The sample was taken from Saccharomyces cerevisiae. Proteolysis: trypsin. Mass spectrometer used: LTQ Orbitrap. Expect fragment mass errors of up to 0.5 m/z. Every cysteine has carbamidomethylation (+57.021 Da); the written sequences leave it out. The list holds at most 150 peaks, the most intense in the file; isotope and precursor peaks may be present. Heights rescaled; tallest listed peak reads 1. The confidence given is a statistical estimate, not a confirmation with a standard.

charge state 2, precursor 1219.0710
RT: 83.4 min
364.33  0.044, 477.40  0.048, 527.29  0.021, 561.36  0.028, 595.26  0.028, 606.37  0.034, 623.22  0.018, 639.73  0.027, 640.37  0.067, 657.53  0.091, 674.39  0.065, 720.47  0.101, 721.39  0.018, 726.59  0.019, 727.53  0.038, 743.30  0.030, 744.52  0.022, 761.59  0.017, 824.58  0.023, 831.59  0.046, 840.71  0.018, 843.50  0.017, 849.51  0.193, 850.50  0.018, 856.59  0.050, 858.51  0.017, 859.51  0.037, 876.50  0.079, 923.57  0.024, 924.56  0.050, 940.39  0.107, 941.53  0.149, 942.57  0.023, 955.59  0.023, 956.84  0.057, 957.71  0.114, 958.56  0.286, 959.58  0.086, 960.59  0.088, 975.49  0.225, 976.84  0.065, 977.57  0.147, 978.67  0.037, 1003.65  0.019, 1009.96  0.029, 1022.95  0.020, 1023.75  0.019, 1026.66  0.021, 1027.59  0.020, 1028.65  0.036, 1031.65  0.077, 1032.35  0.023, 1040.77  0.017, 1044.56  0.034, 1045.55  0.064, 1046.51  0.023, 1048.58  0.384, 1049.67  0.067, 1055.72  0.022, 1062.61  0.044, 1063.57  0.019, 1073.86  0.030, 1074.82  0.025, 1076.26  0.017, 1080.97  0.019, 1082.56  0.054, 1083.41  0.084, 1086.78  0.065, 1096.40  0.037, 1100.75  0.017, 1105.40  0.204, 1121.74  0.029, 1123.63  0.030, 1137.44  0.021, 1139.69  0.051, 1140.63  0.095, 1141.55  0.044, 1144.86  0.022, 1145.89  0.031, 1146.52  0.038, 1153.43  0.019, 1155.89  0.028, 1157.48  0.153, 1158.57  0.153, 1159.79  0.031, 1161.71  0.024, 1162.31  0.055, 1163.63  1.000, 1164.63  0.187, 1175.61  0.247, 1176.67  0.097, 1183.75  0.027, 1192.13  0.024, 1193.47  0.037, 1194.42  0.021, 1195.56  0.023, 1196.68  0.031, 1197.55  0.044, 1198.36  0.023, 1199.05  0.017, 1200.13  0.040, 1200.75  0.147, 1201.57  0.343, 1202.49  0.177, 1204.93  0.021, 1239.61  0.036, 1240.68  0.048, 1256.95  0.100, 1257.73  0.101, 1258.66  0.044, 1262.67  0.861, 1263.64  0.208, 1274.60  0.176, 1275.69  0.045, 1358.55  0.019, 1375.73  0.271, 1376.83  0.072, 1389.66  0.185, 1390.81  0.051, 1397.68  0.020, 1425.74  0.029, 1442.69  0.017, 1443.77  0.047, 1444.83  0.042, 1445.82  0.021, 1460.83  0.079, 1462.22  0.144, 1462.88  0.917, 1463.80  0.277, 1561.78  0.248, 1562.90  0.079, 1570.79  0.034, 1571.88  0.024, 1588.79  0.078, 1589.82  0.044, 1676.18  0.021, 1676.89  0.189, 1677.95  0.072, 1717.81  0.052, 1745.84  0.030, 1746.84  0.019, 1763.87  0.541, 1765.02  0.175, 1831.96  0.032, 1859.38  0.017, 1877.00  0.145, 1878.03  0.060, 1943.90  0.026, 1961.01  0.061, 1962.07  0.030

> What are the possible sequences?
1. NNFGQISDVSIVDAQENEICGK	almost certain

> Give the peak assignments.
364.33 y3 | 477.40 y4 | 561.36 b5 | 606.37 y5 | 674.39 b6 | 720.47 y6 | 721.39 y6 iso1 | 849.51 y7 | 850.50 y7 iso1 | 859.51 b8-NH3 | 876.50 b8 | 958.56 b9-NH3 | 959.58 b9-NH3 iso1 | 975.49 b9 | 977.57 y8 | 978.67 y8 iso1 | 1044.56 b10-H2O | 1045.55 b10-NH3 | 1046.51 b10-NH3 iso1 | 1048.58 y9 | 1049.67 y9 iso1 | 1062.61 b10 | 1063.57 b10 iso1 | 1105.40 y20²⁺ | 1146.52 y10-NH3 | 1158.57 b11-NH3 | 1163.63 y10 | 1164.63 y10 iso1 | 1175.61 b11 | 1176.67 b11 iso1 | 1257.73 b12-NH3 | 1258.66 b12-NH3 iso1 | 1262.67 y11 | 1263.64 y11 iso1 | 1274.60 b12 | 1275.69 b12 iso1 | 1375.73 y12 | 1376.83 y12 iso1 | 1389.66 b13 | 1390.81 b13 iso1 | 1443.77 b14-NH3 | 1460.83 b14 | 1462.88 y13 | 1463.80 y13 iso1 | 1561.78 y14 | 1562.90 y14 iso1 | 1570.79 b15-H2O | 1588.79 b15 | 1589.82 b15 iso1 | 1676.89 y15 | 1677.95 y15 iso1 | 1717.81 b16 | 1745.84 y16-H2O | 1763.87 y16 | 1765.02 y16 iso1 | 1831.96 b17 | 1877.00 y17 | 1878.03 y17 iso1 | 1943.90 b18-NH3 | 1961.01 b18 | 1962.07 b18 iso1

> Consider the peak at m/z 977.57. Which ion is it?
The identity of the m/z 977.57 peak is y8: the last 8 residues (QENEICGK), charge 1+.

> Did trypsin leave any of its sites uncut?
Zero missed sites.

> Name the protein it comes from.
Probable proline--tRNA ligase, mitochondrial (AIM10, P39965), residues 346 to 367.